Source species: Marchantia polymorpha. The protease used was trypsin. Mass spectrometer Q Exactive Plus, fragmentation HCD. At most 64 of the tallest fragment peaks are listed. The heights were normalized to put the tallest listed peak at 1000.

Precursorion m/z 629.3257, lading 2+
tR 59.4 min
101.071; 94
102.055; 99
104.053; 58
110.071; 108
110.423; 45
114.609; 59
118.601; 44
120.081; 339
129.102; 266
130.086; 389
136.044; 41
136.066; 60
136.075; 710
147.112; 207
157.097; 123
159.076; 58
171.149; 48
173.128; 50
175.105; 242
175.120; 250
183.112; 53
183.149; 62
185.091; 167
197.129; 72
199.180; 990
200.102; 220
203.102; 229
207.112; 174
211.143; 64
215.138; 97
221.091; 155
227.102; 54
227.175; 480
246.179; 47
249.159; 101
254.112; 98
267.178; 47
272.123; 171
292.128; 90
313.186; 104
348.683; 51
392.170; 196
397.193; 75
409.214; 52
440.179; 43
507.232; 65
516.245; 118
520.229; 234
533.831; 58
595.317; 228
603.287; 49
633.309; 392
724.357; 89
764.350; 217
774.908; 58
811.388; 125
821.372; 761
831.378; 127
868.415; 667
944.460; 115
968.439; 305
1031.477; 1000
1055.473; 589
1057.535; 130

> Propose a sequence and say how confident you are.
LLYGSESVYAR
Confidence: 0.99

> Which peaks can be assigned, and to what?
175.120 -> y1, 409.214 -> y3, 595.317 -> y5, 724.357 -> y6, 811.388 -> y7, 868.415 -> y8, 1031.477 -> y9, 516.245 -> y9(2+), 227.175 -> b2, 397.193 -> y7-H2O(2+), 507.232 -> y9-H2O(2+), 199.180 -> a2, 102.055 -> E immonium, 136.075 -> Y immonium
Likely interfering peptide: TTSFGMLQGC(+57.02)R, 2+, precursor 629.29. Ions: 203.102 -> b2, 392.170 -> y3, 520.229 -> y4, 633.309 -> y5, 764.350 -> y6, 821.372 -> y7, 968.439 -> y8, 1055.473 -> y9